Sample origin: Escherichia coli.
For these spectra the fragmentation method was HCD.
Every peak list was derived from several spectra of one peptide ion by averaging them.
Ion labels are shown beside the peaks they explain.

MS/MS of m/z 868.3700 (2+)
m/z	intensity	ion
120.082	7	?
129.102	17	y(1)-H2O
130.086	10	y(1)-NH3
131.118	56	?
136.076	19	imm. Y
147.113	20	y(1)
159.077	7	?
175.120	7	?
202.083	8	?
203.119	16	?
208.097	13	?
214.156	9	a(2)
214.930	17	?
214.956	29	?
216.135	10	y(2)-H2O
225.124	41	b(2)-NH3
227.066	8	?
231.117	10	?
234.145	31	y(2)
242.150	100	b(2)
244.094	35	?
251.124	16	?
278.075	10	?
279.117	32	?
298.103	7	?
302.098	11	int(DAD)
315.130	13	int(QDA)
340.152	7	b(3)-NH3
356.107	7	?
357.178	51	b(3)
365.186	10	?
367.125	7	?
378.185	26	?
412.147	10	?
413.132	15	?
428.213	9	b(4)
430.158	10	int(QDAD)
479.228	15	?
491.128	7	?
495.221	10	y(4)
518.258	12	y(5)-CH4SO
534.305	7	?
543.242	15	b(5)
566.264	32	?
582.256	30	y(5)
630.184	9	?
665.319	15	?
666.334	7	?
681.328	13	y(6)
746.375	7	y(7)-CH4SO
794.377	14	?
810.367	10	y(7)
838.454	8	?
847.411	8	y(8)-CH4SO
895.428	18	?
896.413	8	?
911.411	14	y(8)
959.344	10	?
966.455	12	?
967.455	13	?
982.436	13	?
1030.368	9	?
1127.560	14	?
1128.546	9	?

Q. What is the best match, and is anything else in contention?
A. IQDADY[Trioxidation]ATEVSNM[Oxidation]SK, probability 99%

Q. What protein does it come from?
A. Flagellin (fliC, P04949), residues 456 to 470.

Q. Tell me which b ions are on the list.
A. b2, b3, b4 and b5.